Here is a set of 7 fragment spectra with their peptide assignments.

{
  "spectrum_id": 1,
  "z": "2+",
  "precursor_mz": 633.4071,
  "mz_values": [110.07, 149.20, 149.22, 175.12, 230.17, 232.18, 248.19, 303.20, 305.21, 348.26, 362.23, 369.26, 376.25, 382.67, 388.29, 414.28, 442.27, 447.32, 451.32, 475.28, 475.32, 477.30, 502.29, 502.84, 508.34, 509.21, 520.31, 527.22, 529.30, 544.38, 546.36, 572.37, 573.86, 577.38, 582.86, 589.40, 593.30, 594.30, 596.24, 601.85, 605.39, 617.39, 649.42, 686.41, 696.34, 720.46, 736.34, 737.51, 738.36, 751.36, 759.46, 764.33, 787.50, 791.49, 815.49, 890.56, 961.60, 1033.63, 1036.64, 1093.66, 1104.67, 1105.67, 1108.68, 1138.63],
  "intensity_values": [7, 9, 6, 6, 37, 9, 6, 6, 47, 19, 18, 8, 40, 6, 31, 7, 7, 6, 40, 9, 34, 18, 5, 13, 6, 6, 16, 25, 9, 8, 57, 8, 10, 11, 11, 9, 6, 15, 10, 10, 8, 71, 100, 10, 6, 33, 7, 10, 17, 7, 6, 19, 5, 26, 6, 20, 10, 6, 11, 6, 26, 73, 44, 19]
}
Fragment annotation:
* 451.32 = y1
* 649.42 = y3
* 720.46 = y4
* 791.49 = y5
* 890.56 = y6
* 376.25 = b1
* 475.32 = b2
* 546.36 = b3
* 617.39 = b4
* 815.49 = b6
* 348.26 = a1
* 447.32 = a2
* 589.40 = a4
* 787.50 = a6
* 305.21 = tag ion
Peptide call: [+304.2071]-AVAAPTK[+304.2071]
Probability: 98%

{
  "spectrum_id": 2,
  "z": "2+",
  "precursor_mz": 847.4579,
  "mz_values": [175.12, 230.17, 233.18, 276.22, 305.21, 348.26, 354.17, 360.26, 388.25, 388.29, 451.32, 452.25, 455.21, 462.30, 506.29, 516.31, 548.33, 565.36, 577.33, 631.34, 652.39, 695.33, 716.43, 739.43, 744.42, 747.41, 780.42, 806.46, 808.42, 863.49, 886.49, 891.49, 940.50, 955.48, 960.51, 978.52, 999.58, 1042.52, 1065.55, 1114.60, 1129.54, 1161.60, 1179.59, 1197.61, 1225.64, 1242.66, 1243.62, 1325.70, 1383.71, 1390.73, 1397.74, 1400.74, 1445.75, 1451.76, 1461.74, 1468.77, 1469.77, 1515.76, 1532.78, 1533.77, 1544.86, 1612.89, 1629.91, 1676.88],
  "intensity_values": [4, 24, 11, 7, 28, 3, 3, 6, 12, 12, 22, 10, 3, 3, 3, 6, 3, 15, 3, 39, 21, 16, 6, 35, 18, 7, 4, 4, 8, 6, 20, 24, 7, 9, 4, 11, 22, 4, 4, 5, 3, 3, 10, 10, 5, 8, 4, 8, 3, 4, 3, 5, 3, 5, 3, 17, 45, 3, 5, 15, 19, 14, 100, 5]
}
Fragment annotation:
* 451.32 = y1
* 565.36 = y2
* 652.39 = y3
* 739.43 = y4
* 886.49 = y5
* 999.58 = y6
* 1114.60 = y7
* 1242.66 = y8
* 452.25 = b1
* 695.33 = b3
* 808.42 = b4
* 955.48 = b5
* 1042.52 = b6
* 1129.54 = b7
* 548.33 = y2-NH3
* 1225.64 = y8-NH3
* 516.31 = b2-CH4SO
* 631.34 = b3-CH4SO
* 744.42 = b4-CH4SO
* 891.49 = b5-CH4SO
* 978.52 = b6-CH4SO
* 1065.55 = b7-CH4SO
* 1179.59 = b8-CH4SO
* 780.42 = a4
* 305.21 = tag ion
Peptide call: [+304.2071]-M[+15.9949]QDLFSSNK[+304.2071]
Probability: 99%

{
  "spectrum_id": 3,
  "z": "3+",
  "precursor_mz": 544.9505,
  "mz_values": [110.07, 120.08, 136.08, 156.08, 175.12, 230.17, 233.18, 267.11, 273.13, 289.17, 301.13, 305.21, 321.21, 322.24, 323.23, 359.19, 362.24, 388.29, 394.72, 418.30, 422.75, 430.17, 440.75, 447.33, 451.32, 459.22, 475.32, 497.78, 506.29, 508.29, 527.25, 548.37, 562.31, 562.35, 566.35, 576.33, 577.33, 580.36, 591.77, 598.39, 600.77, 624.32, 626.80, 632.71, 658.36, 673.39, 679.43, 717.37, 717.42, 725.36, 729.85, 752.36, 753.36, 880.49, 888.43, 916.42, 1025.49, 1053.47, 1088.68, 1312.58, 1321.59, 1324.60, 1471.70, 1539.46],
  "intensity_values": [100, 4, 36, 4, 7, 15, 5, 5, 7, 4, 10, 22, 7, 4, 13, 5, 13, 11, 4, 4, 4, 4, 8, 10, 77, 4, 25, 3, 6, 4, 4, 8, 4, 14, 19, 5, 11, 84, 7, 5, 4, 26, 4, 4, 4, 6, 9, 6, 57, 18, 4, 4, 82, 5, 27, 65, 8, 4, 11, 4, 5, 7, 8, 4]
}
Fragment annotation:
* 451.32 = y1
* 580.36 = y2
* 717.42 = y3
* 880.49 = y4
* 440.75 = y4++
* 362.24 = b1
* 475.32 = b2
* 624.32 = b3
* 753.36 = b4
* 916.42 = b5
* 1053.47 = b6
* 527.25 = b6++
* 591.77 = b7++
* 562.35 = y2-H2O
* 447.33 = a2
* 725.36 = a4
* 888.43 = a5
* 1025.49 = a6
* 267.11 = int. HE
* 273.13 = int. YH-CO
* 301.13 = int. YH
* 430.17 = int. EYH
* 110.07 = imm. H
* 136.08 = imm. Y
* 305.21 = tag ion
Peptide call: [+304.2071]-GIC[+45.9877]EYHEK[+304.2071]
Probability: 90%

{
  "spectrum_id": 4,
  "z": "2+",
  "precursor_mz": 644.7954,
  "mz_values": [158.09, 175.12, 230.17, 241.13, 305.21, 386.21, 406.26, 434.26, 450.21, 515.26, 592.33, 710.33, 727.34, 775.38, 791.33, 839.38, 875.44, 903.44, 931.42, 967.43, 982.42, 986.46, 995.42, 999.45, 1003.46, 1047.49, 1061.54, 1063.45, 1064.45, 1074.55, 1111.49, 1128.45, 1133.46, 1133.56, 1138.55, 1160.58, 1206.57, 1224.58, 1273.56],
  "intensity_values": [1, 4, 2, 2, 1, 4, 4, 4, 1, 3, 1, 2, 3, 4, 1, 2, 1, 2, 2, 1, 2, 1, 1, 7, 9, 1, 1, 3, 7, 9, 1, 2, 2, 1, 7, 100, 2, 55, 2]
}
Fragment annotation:
* 175.12 = y1
* 450.21 = y3
* 434.26 = b1
* 710.33 = b3
* 839.38 = b4
* 967.43 = b5
* 158.09 = y1-NH3
* 386.21 = y3-CH4SO
* 515.26 = y4-CH4SO
* 791.33 = y6-CH4SO
* 775.38 = b4-CH4SO
* 903.44 = b5-CH4SO
* 406.26 = a1
* 305.21 = tag ion
Peptide call: [+304.2071]-EM[+15.9949]EEQM[+15.9949]R
Probability: 90%

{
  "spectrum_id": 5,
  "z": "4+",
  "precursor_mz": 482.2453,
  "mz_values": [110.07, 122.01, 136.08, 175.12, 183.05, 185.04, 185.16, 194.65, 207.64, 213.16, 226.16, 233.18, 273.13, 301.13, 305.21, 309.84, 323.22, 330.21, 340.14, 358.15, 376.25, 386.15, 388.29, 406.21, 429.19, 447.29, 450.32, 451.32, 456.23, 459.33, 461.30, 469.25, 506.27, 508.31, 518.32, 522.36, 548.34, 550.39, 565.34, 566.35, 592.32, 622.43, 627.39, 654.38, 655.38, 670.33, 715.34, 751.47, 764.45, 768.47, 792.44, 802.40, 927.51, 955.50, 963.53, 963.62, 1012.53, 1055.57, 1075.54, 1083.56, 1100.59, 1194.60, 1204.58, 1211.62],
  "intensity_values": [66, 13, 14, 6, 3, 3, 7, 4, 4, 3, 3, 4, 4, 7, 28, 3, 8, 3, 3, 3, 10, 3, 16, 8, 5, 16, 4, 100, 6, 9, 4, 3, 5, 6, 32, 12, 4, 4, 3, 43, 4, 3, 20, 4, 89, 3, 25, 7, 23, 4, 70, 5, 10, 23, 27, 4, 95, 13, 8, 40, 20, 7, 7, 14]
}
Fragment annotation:
* 451.32 = y1
* 226.16 = y1++
* 566.35 = y2
* 715.34 = y3
* 376.25 = b1
* 447.29 = b2
* 518.32 = b3
* 655.38 = b4
* 792.44 = b5
* 955.50 = b6
* 1012.53 = b7
* 1083.56 = b8
* 1211.62 = b9
* 548.34 = y2-H2O
* 469.25 = b6-H2O++
* 1194.60 = b9-NH3
* 627.39 = a4
* 764.45 = a5
* 927.51 = a6
* 1055.57 = a8
* 273.13 = int. HY-CO
* 301.13 = int. HY
* 358.15 = int. HYG
* 429.19 = int. HYGA
* 110.07 = imm. H
* 136.08 = imm. Y
* 305.21 = tag ion
Peptide call: [+304.2071]-AAAHHYGAQC[+45.9877]DK[+304.2071]
Probability: 90%

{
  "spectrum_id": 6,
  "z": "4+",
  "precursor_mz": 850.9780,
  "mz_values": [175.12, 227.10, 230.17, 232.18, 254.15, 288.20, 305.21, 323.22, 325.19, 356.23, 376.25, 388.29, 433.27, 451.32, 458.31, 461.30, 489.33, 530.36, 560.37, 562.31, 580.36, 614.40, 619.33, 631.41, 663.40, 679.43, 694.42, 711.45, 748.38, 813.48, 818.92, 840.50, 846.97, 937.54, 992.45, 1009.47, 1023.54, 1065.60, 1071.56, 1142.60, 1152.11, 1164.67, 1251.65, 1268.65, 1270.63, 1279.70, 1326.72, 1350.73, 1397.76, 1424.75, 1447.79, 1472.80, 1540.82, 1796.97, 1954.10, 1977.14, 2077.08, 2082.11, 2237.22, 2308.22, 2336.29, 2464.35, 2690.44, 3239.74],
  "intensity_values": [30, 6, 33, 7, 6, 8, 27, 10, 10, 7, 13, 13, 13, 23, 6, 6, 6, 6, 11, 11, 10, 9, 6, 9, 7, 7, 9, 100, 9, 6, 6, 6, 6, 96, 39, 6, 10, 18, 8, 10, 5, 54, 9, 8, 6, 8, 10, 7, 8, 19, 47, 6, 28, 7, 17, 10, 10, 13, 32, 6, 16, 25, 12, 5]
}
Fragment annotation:
* 175.12 = y1
* 288.20 = y2
* 458.31 = y4
* 614.40 = y6
* 711.45 = y7
* 356.23 = y7++
* 840.50 = y8
* 937.54 = y9
* 1065.60 = y10
* 1164.67 = y11
* 1279.70 = y12
* 1350.73 = y13
* 1447.79 = y14
* 1977.14 = y16
* 433.27 = b1
* 562.31 = b2
* 619.33 = b3
* 748.38 = b4
* 992.45 = b6
* 1424.75 = b7
* 1954.10 = b9
* 2237.22 = b12
* 2336.29 = b13
* 2464.35 = b14
* 2690.44 = b16
* 694.42 = y7-NH3
* 227.10 = int. PE
* 254.15 = int. PGV
* 325.19 = int. VQP
* 530.36 = int. K[+304.2071]P
* 813.48 = int. PK[+304.2071]PAD
* 305.21 = tag ion
Peptide call: [+304.2071]-QEGEEDK[+304.2071]PK[+304.2071]PADVQPEPGVAVLR
Probability: 99%

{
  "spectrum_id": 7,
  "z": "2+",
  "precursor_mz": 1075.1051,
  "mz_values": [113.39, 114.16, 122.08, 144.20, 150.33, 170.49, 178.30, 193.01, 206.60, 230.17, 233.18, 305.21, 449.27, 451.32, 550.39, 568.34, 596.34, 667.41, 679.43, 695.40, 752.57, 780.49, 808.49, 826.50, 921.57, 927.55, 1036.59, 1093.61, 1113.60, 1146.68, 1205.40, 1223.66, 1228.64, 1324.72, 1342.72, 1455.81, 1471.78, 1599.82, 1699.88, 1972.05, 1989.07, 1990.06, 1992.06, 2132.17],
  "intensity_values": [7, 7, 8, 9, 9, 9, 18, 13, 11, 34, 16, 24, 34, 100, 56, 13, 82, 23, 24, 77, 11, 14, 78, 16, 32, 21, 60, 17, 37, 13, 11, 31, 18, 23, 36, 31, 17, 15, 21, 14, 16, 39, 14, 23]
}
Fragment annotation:
* 451.32 = y1
* 550.39 = y2
* 679.43 = y3
* 826.50 = y4
* 927.55 = y5
* 1113.60 = y7
* 1228.64 = y8
* 449.27 = b2
* 596.34 = b3
* 695.40 = b4
* 808.49 = b5
* 921.57 = b6
* 1036.59 = b7
* 1093.61 = b8
* 1599.82 = b12
* 568.34 = a3
* 667.41 = a4
* 780.49 = a5
* 305.21 = tag ion
Peptide call: [+304.2071]-GSFVLLDGETFEVK[+304.2071]
Probability: 99%

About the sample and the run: The sample comes from Mus musculus. Proteins were subjected to digestion with trypsin. Spectrometer: Orbitrap Fusion Lumos.